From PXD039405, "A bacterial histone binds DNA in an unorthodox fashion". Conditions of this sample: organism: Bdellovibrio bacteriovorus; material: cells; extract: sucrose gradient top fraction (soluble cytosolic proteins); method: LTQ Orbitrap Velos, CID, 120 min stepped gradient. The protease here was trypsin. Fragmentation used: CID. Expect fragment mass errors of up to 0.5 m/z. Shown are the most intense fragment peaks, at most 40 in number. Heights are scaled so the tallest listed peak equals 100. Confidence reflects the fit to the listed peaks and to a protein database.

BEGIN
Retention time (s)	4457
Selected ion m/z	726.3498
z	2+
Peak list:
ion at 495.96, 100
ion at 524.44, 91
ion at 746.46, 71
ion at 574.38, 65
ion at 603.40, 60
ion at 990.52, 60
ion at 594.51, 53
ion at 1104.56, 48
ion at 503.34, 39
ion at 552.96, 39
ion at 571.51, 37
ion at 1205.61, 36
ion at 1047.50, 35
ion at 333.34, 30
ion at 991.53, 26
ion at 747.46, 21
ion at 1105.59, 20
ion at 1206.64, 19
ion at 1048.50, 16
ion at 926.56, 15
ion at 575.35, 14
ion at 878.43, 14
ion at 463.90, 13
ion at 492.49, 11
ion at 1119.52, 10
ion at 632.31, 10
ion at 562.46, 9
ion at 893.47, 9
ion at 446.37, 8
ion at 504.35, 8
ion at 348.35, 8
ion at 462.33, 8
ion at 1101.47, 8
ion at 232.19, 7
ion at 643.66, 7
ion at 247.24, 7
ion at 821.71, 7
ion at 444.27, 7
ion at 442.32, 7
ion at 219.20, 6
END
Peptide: FVTGGPM[+15.9949]GDAGLTGR - 0.99
Modified residues: oxidation on M7
Chemical formula: C61H98N18O21S
Calculated monoisotopic mass: 1450.6875 Da
Mass error: -1.7 ppm
Backbone bonds with an ion: 11 of 14
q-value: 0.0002
Order taken from the database: F1-V2, G8-D9, G14-R15
Identified fragments:
mz,ion
495.96,y10^2
524.44,y11^2
746.46,y8
574.38,y6
603.40,y13^2
990.52,y10
1104.56,y12
503.34,y5
552.96,y12^2
1205.61,y13
1047.50,y11
333.34,y3
991.53,y10+i
747.46,y8+i
1105.59,y12+i
1206.64,y13+i
1048.50,y11+i
575.35,y6+i
878.43,b9
1119.52,b12
893.47,y9
446.37,y4
504.35,y5+i
348.35,b3
462.33,b5
1101.47,b12-H2O
232.19,y2
247.24,b2
444.27,b5-H2O
219.20,a2